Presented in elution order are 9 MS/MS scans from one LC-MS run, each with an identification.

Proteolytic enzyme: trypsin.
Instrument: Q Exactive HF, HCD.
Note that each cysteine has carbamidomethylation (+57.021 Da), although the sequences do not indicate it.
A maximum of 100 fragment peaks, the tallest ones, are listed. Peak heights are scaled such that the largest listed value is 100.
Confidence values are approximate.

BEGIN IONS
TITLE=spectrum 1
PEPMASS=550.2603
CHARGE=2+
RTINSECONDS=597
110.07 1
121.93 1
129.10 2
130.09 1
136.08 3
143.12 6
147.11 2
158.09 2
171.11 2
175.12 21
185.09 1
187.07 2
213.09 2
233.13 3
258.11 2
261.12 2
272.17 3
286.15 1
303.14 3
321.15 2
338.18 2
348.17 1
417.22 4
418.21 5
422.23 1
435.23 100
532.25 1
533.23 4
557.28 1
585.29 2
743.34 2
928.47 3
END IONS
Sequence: DAAVADTGHSR [99%]
Formula: C43H70N16O18
Peak identities: Imm-H 110.07, y1-NH3 158.09, y1 175.12, b2 187.07, b3 258.11, y5 557.28, y7 743.34

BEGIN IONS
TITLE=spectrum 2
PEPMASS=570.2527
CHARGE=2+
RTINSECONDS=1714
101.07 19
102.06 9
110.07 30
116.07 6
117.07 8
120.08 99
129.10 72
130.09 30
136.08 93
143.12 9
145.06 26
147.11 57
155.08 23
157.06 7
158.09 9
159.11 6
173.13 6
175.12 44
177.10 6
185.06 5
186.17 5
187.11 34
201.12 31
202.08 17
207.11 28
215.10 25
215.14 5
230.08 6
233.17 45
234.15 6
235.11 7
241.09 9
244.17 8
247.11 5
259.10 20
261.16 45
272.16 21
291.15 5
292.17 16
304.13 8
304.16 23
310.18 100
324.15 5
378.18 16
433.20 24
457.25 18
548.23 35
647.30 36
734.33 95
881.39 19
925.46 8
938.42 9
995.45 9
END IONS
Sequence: SGGGFSVDEER [99%]
Formula: C46H70N14O20
Peak identities: Imm-E 102.06, a2 117.07, Imm-F 120.08, b2 145.06, y1-NH3 158.09, y1 175.12, b3 202.08, b4-H2O 241.09, b4 259.10, y2 304.16, y5++ 324.15, y3 433.20, y4 548.23, y5 647.30, y6 734.33, y7 881.39, y8 938.42, y9 995.45

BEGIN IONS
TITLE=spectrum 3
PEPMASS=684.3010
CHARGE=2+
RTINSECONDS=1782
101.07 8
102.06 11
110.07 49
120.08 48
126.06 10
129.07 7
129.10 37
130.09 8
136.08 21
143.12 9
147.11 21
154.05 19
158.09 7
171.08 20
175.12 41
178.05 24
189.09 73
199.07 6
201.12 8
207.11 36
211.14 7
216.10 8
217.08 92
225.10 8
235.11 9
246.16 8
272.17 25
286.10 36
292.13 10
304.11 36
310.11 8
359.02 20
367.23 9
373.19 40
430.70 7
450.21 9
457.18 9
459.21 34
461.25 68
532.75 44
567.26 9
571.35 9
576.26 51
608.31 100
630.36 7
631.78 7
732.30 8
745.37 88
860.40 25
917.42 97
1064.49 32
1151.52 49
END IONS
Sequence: SESFGDHFSQAR [99%]
Formula: C58H82N18O21
Peak identities: Imm-Q 101.07, Imm-E 102.06, Imm-H 110.07, Imm-F 120.08, y1-NH3 158.09, y1 175.12, a2 189.09, b2-H2O 199.07, SF-CO internal 207.11, SQ internal 216.10, b2 217.08, SF internal 235.11, y2 246.16, b3-H2O 286.10, SFG internal 292.13, b3 304.11, GDH internal 310.11, y6++ 373.19, y7++ 430.70, y8-H2O++ 450.21, FGDH internal 457.18, y8++ 459.21, y4 461.25, y9++ 532.75, y10-H2O++ 567.26, y10++ 576.26, y5 608.31, y11-H2O++ 631.78, y6 745.37, y7 860.40, y8 917.42, y9 1064.49, y10 1151.52

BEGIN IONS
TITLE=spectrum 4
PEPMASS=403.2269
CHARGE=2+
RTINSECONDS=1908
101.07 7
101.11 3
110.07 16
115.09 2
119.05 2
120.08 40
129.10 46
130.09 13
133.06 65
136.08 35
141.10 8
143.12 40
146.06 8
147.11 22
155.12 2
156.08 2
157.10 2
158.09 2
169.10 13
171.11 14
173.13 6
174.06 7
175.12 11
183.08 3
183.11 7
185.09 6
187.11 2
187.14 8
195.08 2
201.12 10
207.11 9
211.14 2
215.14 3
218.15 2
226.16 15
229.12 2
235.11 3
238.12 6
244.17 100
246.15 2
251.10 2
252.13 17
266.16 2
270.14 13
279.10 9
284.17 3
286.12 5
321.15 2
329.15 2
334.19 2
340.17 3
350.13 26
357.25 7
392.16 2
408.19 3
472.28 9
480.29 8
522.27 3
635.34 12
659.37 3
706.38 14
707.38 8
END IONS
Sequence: VAYDIPK [99%]
Formula: C38H60N8O11
Peak identities: Imm-K 101.11, y1-H2O 129.10, y1-NH3 130.09, Imm-Y 136.08, a2 143.12, y1 147.11, b2 171.11, y2-H2O 226.16, y2 244.17, AYD internal 350.13, y3 357.25, y4 472.28, y5 635.34, y6 706.38

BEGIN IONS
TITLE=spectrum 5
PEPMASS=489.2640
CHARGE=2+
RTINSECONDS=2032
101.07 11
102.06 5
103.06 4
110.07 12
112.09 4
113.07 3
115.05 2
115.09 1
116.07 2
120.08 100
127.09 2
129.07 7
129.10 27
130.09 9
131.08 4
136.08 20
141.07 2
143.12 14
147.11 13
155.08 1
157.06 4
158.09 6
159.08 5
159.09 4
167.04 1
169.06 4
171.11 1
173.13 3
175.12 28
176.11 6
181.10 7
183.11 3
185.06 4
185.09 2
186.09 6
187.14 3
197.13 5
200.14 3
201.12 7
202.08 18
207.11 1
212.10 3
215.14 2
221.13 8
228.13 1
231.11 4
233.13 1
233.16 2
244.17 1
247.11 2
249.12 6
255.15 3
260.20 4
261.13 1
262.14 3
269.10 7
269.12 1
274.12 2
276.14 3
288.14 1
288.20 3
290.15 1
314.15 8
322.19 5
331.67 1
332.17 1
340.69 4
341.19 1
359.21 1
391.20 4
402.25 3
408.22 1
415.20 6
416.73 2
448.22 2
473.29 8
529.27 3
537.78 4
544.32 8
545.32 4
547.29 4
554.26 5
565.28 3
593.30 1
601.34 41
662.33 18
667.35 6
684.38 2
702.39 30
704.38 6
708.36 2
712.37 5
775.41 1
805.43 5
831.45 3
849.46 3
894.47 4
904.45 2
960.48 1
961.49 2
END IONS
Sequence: GAFTGAANLR [99%]
Formula: C42H68N14O13
Peak identities: a2 101.07, Imm-R-NH3 112.09, Imm-F 120.08, b2 129.07, TG-CO internal 131.08, TG-H2O internal 141.07, y1-NH3 158.09, TG internal 159.08, y1 175.12, AN internal 186.09, NL-CO internal 200.14, FT-CO internal 221.13, NL internal 228.13, FT-H2O internal 231.11, FT internal 249.12, b3 276.14, y2 288.20, y3 402.25, y4 473.29, y5 544.32, y6 601.34, y7-H2O 684.38, y7 702.39, y8-H2O 831.45, y8 849.46

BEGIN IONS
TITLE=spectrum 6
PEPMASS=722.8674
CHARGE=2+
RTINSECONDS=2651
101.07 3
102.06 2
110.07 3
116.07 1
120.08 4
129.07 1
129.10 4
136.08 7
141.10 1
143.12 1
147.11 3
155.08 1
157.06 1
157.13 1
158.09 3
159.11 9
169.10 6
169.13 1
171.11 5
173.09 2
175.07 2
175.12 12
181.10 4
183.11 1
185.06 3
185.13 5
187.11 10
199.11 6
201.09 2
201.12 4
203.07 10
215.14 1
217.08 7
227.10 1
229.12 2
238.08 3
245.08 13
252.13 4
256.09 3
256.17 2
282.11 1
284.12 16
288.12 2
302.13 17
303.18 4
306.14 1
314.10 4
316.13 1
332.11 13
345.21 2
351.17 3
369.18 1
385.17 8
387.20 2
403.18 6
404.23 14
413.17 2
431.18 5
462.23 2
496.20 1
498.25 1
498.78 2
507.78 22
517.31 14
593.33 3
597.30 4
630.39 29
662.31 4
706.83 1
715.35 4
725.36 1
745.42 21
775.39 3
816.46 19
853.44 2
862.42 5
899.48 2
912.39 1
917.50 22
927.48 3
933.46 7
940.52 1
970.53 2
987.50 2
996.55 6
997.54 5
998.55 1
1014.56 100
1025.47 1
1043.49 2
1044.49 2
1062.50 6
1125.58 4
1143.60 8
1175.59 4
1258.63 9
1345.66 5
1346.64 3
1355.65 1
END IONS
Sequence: VSDEPTADLLTQR [99%]
Formula: C60H101N17O24
Peak identities: Imm-Q 101.07, Imm-E 102.06, TA-H2O internal 155.08, y1-NH3 158.09, a2 159.11, b2-H2O 169.10, PT-CO internal 171.11, TA internal 173.09, SD-CO internal 175.07, y1 175.12, PT-H2O internal 181.10, SD-H2O internal 185.06, b2 187.11, PT internal 199.11, DL-CO internal 201.12, SD internal 203.07, LT internal 215.14, DE-CO internal 217.08, EP internal 227.10, DL internal 229.12, DE internal 245.08, b3-H2O 284.12, TAD internal 288.12, b3 302.13, y2 303.18, SDE-H2O internal 314.10, SDE internal 332.11, PTAD internal 385.17, y3-NH3 387.20, a4 403.18, y3 404.23, b4-H2O 413.17, b4 431.18, PTADL internal 498.25, y9-H2O++ 498.78, y9++ 507.78, y4 517.31, y5 630.39, y6 745.42, y7 816.46, y8 917.50, y9-H2O 996.55, y9-NH3 997.54, y9 1014.56, y10-H2O 1125.58, y10 1143.60, y11 1258.63, y12 1345.66

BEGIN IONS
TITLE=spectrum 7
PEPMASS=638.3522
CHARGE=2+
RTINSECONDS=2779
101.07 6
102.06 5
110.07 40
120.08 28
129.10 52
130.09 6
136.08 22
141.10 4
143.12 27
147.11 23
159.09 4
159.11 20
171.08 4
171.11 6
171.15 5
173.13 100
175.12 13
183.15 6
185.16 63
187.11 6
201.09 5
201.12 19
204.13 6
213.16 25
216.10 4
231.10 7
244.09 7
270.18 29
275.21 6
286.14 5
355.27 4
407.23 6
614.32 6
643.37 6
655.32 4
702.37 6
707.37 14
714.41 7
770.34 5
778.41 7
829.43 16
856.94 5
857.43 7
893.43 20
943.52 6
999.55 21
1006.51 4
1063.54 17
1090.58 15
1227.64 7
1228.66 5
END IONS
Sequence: IVGIDAGSGVM[Oxidation]LK [99%]
Formula: C55H98N14O18S
Peak identities: y1-H2O 129.10, y1-NH3 130.09, y1 147.11, a2 185.16, b2 213.16, AGS internal 216.10, DAG internal 244.09, b3 270.18, GID internal 286.14, y3 407.23, y7-CH4SO 643.37, y7 707.37, y8-CH4SO 714.41, y8 778.41, y9-CH4SO 829.43, y9 893.43, y10 1006.51, y11 1063.54

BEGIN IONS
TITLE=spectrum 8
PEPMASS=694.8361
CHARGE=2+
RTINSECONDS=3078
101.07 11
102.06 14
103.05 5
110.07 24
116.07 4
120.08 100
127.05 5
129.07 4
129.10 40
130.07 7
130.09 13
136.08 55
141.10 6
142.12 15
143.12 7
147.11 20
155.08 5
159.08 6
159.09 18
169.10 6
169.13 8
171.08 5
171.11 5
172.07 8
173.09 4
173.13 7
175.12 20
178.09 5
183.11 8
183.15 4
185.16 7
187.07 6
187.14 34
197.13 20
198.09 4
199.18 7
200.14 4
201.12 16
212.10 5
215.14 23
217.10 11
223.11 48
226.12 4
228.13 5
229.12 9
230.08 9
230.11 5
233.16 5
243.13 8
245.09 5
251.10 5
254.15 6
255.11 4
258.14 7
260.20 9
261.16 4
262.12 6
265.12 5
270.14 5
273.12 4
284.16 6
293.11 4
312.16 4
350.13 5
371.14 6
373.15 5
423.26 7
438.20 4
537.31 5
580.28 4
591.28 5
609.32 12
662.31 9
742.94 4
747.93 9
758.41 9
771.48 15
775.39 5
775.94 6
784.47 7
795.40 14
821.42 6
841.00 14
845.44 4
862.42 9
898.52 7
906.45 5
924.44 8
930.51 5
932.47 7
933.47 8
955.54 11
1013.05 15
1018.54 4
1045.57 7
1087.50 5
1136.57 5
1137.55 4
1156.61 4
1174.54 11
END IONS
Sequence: ITSYEWGEYIK [90%]
Formula: C66H93N13O20
Peak identities: Imm-E 102.06, y1-H2O 129.10, y1-NH3 130.09, Imm-Y 136.08, y1 147.11, Imm-W 159.09, a2 187.14, b2-H2O 197.13, b2 215.14, y2 260.20, b3-H2O 284.16, GEY internal 350.13, EWG internal 373.15, y3 423.26, y5 609.32, y6 795.40, y7 924.44, y8 1087.50, y9 1174.54

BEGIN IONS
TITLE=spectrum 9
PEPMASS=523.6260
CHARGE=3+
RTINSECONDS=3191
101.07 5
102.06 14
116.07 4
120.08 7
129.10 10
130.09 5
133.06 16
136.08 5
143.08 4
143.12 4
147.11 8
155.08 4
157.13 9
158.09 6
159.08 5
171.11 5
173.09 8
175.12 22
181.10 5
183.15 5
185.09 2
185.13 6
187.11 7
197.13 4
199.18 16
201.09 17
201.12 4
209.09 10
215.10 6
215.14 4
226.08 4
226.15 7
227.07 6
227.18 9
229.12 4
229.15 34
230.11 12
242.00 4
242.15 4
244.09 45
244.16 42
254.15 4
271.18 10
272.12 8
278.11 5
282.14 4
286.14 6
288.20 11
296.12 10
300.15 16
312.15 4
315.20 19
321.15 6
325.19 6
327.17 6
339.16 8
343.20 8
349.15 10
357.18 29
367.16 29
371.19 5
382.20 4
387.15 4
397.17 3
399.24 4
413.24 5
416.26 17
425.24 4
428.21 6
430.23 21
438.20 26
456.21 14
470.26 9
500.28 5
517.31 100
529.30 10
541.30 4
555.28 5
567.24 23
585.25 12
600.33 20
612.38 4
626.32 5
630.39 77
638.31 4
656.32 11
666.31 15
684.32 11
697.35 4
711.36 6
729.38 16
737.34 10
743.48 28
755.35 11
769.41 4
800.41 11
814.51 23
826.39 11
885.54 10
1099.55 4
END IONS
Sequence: EPSAAEVAALITQIR [99%]
Formula: C68H117N19O23
Peak identities: Imm-Q 101.07, a1 102.06, AA internal 143.08, VA-CO internal 143.12, AL-CO internal 157.13, y1-NH3 158.09, SA internal 159.08, VA internal 171.11, AE-CO internal 173.09, y1 175.12, PS internal 185.09, AL internal 185.13, IT-H2O internal 197.13, LI-CO internal 199.18, AE internal 201.09, EV-CO internal 201.12, b2-H2O 209.09, IT internal 215.14, LI internal 227.18, EV internal 229.12, TQ internal 230.11, QI internal 242.15, y2-NH3 271.18, AAE internal 272.12, AEV-H2O internal 282.14, a3 286.14, y2 288.20, b3-H2O 296.12, AEV internal 300.15, ITQ-H2O internal 325.19, PSAA internal 327.17, ITQ internal 343.20, b4-H2O 367.16, AAEV internal 371.19, y3-NH3 399.24, y3 416.26, a5 428.21, b5-H2O 438.20, b5 456.21, y4-NH3 500.28, y4 517.31, PSAAEV internal 555.28, b6-H2O 567.24, b6 585.25, y5-H2O 612.38, y5 630.39, b7-H2O 666.31, b7 684.32, b8-H2O 737.34, y6 743.48, b8 755.35, y7 814.51, b9 826.39, y8 885.54
Probable second peptide in the scan: DQLIADLAEAVDAPK (3+, m/z 523.61): y1 147.11, b2 244.09, y2 244.16, y3 315.20, b3 357.18, y4 430.23, b4 470.26, b5 541.30, y6 600.33, b6 656.32, y7 729.38, b7 769.41, y8 800.41